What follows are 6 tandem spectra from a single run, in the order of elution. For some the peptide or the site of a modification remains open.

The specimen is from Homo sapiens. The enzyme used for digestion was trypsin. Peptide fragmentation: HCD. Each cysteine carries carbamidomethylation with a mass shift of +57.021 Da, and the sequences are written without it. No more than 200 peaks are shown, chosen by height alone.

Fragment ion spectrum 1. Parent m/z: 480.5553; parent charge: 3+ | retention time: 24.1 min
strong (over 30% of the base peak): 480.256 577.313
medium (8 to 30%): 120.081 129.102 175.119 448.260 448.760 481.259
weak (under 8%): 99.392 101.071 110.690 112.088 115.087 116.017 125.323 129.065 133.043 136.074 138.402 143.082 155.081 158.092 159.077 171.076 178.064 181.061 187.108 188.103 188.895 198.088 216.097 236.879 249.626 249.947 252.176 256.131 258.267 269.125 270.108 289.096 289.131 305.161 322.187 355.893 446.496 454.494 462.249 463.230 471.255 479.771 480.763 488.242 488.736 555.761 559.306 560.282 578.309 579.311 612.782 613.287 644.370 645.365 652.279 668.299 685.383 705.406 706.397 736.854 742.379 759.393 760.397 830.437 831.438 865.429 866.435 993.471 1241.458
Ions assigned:
imm. Q	101.071
imm. R-NH3	112.088
imm. F	120.081
imm. C(cam)	133.043
int. PG	155.081
y1-NH3+	158.092
int. GT	159.077
y1+	175.119
a2+	188.103
b2-H2O+	198.088
b2+	216.097
int. PGT	256.131
b3-H2O+	269.125
b3-NH3+	270.108
int. CQ	289.096
int. CK	289.131
y2-NH3+	305.161
y2+	322.187
y4-H2O+	462.249
y4-NH3+	463.230
y8-H2O++	488.242
y8-NH3++	488.736
y5-H2O+	559.306
y5-NH3+	560.282
y5+	577.313
y10++	612.782
y10++ iso1	613.287
y6+	705.406
y7+	865.429
y7+ iso1	866.435
Sequence: NTACQCKPGTFR
Conf.: very strong, 99%
Calculated mass: 1438.6446 Da
Error: -0.3 ppm
Observed mass: 1438.644 Da

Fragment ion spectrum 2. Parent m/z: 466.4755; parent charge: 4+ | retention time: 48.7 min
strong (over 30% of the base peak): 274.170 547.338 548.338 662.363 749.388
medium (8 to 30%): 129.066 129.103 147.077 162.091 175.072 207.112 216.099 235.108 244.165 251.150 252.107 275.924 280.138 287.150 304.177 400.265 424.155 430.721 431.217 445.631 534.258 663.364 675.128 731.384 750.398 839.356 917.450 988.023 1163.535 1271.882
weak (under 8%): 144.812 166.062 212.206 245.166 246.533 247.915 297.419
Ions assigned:
y1-H2O+	129.103
int. SS-CO	147.077
int. SS	175.072
a2+	207.112
int. SQ	216.099
b2+	235.108
y2+	244.165
y2+ iso1	245.166
int. IH	251.150
int. HN	252.107
y4++	274.170
int. FR	304.177
y3+	400.265
int. HNN[+0.9840]G	424.155
y7-NH3++	430.721
y4+	547.338
y4+ iso1	548.338
y5+	662.363
y5+ iso1	663.364
y6-H2O+	731.384
y6+	749.388
y6+ iso1	750.398
y8-NH3+	917.450
y10+	1163.535
Sequence: FSSQIHNN[+0.9840]GQSDFRPK
Conf.: moderate, 65%
Lower-ranked matches: FSSQIHN[+0.9840]NGQSDFRPK (very weak, 15%); FSSQIHNNGQ[+0.9840]SDFRPK (very weak, 5%)
Localization is not certain.
Observed mass: 1861.873 Da

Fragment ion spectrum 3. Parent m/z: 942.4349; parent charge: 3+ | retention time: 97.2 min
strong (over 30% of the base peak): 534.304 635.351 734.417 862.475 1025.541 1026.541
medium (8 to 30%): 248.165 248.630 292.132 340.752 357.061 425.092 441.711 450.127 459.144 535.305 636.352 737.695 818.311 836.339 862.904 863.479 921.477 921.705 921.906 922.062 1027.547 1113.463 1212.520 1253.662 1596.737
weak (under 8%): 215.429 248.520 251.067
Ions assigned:
int. NNN[+0.9840]D	459.144
y4+	534.304
y4+ iso1	535.305
y5+	635.351
y5+ iso1	636.352
y6+	734.417
y7+	862.475
y7+ iso1	863.479
y8+	1025.541
y8+ iso1	1026.541
y8+ iso2	1027.547
b10-NH3+	1113.463
b11-NH3+	1212.520
y10+	1253.662
y13+	1596.737
Sequence: QATAHCPNSYVNNN[+0.9840]DIYQVTPVYR
Conf.: very weak, 25%
Lower-ranked matches: QATAHCPN[+0.9840]SYVNNNDIYQVTPVYR (very weak, 20%); QATAHCPNSYVN[+0.9840]NNDIYQVTPVYR (very weak, 15%); Q[+0.9840]ATAHCPNSYVNNNDIYQVTPVYR (very weak, 15%)
Localization is not certain.
Observed mass: 2824.283 Da

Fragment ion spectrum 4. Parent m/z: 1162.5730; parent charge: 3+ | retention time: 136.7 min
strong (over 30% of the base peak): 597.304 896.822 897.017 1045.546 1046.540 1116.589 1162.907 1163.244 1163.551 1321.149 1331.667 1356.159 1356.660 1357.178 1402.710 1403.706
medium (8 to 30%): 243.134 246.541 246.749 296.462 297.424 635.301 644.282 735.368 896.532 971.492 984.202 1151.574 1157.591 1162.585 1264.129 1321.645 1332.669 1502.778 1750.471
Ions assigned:
b2+	243.134
y4+	597.304
b7-H2O+	644.282
y8+	1045.546
y8+ iso1	1046.540
y9+	1116.589
y20-NH3++	1157.591
y11+	1331.667
y11+ iso1	1332.669
y24++	1356.159
y24++ iso1	1356.660
y12+	1402.710
y25-H2O++	1403.706
Sequence: IESSSASLAN[+0.9840]GHTLDLNCLVASQAPHTITWYK
Conf.: weak, 45%
Lower-ranked matches: IESSSASLANGHTLDLN[+0.9840]CLVASQAPHTITWYK (very weak, 10%)
Localization is not certain.
Observed mass: 3484.697 Da

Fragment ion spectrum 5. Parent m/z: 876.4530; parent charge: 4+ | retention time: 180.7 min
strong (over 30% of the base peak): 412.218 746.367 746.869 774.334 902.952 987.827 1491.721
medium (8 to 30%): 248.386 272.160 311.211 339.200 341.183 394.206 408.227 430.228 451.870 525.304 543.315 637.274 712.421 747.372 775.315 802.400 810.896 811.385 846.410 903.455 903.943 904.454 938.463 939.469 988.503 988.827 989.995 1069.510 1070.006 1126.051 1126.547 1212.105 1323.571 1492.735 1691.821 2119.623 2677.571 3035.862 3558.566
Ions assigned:
b3+	272.160
b4-H2O+	341.183
b5-H2O+	412.218
b5+	430.228
b6-H2O+	525.304
b6+	543.315
y6+	637.274
y13++	746.367
y13++ iso1	746.869
y13++ iso2	747.372
y7+	774.334
y14++	810.896
y15++	846.410
y16++	902.952
y16++ iso1	903.455
y17++	938.463
y13+	1491.721
y13+ iso1	1492.735
y15+	1691.821
Sequence: SLASALPGALSITALCTALAEPAWLHIHGGTCSR
Conf.: strong, 90%
Calculated mass: 3501.7861 Da
Error: -0.9 ppm
Observed mass: 3501.783 Da

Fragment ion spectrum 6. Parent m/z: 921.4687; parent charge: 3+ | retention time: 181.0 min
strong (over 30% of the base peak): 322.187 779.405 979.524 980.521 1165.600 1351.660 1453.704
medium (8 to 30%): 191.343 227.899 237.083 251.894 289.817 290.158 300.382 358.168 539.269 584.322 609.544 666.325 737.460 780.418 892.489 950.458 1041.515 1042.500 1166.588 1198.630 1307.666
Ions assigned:
b3-H2O+	290.158
y2+	322.187
b5+	584.322
y5+	666.325
y6+	779.405
y7+	892.489
y8+	979.524
y8+ iso1	980.521
b10+	1041.515
y9+	1165.600
y11+	1351.660
Sequence: GLHLYGTQGNVGLTN[+0.9840]AWSIIQTDFR
Conf.: moderate, 75%
Lower-ranked matches: GLHLYGTQGN[+0.9840]VGLTNAWSIIQTDFR (very weak, 10%)
Localization is not certain.
Observed mass: 2761.384 Da